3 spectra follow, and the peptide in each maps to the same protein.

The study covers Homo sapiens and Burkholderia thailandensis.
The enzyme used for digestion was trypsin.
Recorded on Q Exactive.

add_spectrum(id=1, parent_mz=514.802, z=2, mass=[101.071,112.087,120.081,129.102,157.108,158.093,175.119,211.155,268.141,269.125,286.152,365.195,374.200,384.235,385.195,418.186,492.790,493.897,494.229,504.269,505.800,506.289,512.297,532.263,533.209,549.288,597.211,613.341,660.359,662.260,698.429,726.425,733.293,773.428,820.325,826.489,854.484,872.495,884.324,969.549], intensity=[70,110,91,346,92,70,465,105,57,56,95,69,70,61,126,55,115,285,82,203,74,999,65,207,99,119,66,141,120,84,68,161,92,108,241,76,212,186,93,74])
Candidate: RVQQTLQR
ID confidence: 99%
Other candidates: none close
Matched peaks: {"506.289": "p-NH3^2", "175.119": "y1", "854.484": "b7", "872.495": "y7", "726.425": "b6", "613.341": "b5", "112.087": "imm R-NH3", "773.428": "y6", "286.152": "y2-NH3", "157.108": "y1-H2O", "826.489": "a7", "505.800": "p-H2O^2", "158.093": "y1-NH3", "101.071": "imm Q", "698.429": "a6", "512.297": "b4", "384.235": "b3"}

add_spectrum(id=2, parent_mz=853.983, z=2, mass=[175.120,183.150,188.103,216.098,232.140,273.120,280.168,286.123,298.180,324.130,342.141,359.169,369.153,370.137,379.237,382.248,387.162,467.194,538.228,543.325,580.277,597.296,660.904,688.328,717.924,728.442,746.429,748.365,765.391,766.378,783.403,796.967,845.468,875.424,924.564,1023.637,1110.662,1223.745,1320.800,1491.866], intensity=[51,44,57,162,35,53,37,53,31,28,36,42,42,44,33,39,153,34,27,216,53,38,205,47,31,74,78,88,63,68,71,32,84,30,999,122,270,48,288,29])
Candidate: NTGNPISVPVGKPTLGR
ID confidence: 99%
Other candidates: none close
Matched peaks: {"924.564": "y9", "1320.800": "y13", "1110.662": "y11", "543.325": "y5", "660.904": "y13^2", "216.098": "b2", "387.162": "b4", "1023.637": "y10", "845.468": "p-NH3^2", "746.429": "y15^2", "728.442": "y7", "783.403": "b8", "766.378": "b8-NH3", "765.391": "b8-H2O", "188.103": "a2", "580.277": "b6-NH3", "273.120": "b3", "175.120": "y1", "1223.745": "y12", "370.137": "b4-NH3", "369.153": "b4-H2O", "359.169": "a4", "382.248": "int PVGK", "597.296": "b6", "232.140": "y2", "467.194": "b5-NH3", "796.967": "y16^2", "717.924": "y14^2", "1491.866": "y15"}

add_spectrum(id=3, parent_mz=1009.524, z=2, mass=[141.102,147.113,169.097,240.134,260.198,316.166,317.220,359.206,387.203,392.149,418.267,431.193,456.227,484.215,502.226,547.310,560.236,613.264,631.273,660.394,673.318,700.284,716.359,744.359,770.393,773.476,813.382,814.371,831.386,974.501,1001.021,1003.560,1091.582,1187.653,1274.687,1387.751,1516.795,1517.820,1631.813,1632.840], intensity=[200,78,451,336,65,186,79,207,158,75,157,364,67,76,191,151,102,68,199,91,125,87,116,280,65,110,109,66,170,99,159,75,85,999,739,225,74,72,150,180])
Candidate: APAFDELSPSTELLETGIK
ID confidence: 99%
Other candidates: none close
Matched peaks: {"1187.653": "y11", "1274.687": "y12", "169.097": "b2", "431.193": "int PAFD", "240.134": "b3", "744.359": "b7", "359.206": "a4", "141.102": "a2", "631.273": "b6", "502.226": "b5", "316.166": "int PAF", "831.386": "b8", "387.203": "b4", "418.267": "y4", "547.310": "y5", "673.318": "int PAFDEL", "716.359": "a7", "773.476": "y7", "813.382": "b8-H2O", "560.236": "int PAFDE", "660.394": "y6", "317.220": "y3", "147.113": "y1", "484.215": "b5-H2O", "1003.560": "y9", "1516.795": "y14", "613.264": "b6-H2O", "260.198": "y2"}

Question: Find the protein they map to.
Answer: ATP synthase subunit beta 1 (atpD1, Q2STE9, Burkholderia thailandensis).

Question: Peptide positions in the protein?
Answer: NTGNPISVPVGKPTLGR (74-90), APAFDELSPSTELLETGIK (117-135), RVQQTLQR (363-370).

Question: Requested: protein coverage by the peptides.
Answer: Residues covered: 44; residues in the protein: 464; coverage: 9%.